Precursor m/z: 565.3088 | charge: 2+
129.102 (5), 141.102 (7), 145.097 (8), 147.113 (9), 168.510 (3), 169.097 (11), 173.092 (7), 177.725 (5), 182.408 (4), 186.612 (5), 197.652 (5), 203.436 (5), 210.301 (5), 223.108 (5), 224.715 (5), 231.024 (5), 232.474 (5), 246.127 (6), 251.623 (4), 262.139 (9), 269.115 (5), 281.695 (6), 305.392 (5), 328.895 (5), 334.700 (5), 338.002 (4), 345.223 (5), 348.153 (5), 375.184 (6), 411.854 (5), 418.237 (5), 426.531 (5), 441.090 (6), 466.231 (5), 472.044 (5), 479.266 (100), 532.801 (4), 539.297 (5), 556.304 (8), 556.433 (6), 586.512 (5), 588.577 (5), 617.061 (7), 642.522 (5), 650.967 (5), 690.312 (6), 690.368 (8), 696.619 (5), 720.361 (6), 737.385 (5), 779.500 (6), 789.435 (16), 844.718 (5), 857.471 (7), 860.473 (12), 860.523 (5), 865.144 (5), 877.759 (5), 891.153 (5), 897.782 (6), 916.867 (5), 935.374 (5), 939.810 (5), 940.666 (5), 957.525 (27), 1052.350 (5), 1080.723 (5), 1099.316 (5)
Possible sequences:
1. ATPAVSEIVDK, 99%
Modifications: none
Formula: C49H84N12O18
Theoretical neutral mass: 1128.6027 Da
Error: +0.3 ppm
Explained intensity: 45%
Backbone bonds with an ion: 6 of 10
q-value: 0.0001
Source protein: Uncharacterized protein (CHLRE_13g581650v5, A0A2K3D0E8)
Residues: 33-43
Species: Chlamydomonas reinhardtii
Order taken from the database: A1-T2, S6-V9
Interpreted peaks:
mz,ion
147.11,y1+
262.14,y2+
690.37,y6+
789.44,y7+
860.47,y8+
957.53,y9+
479.27,y9++
173.09,b2+
129.10,y1-H2O+
145.10,a2+
556.30,precursor-H2O++
141.10,internal-PA-CO
169.10,internal-PA

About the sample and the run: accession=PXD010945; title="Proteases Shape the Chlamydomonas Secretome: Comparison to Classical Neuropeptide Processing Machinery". Organism of origin: Chlamydomonas reinhardtii. Conditions of this sample: material: soluble secretome of mating gametes; extract: SDS-PAGE gel slice, tryptic digest. Enzyme: trypsin. What were the spectra measured on? Orbitrap Fusion.